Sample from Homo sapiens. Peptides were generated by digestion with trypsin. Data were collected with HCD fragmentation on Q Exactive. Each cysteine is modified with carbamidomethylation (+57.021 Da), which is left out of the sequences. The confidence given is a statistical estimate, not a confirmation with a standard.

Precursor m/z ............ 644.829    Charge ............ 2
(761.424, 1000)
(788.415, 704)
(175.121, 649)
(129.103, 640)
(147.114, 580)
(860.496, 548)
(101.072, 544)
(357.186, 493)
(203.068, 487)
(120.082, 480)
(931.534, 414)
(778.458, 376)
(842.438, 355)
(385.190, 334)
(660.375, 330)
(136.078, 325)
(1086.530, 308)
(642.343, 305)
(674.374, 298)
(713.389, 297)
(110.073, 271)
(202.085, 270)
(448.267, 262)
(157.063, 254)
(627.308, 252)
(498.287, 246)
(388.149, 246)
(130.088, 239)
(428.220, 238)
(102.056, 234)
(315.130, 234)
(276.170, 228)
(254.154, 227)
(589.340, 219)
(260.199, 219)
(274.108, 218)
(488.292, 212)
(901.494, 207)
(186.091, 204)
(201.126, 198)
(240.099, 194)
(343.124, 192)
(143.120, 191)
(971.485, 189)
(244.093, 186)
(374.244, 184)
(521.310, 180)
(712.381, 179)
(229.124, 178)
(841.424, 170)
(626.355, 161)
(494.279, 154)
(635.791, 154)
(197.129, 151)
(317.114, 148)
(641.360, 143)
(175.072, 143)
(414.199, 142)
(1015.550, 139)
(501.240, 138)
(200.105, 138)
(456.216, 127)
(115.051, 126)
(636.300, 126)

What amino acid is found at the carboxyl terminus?
Lysine, i.e. K.

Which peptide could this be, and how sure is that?
SDANINWNNLK
How sure: 99%

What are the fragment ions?
- y1-18, 129.10
- y1-17, 130.09
- y1, 147.11
- a2, 175.07
- b2, 203.07
- y2, 260.20
- b3, 274.11
- y3, 374.24
- b4, 388.15
- y4, 488.29
- b5, 501.24
- prec-17^2, 636.30
- y5, 674.37
- y6, 788.42
- y7, 901.49
- y8, 1015.55

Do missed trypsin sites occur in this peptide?
Missed cleavages: none.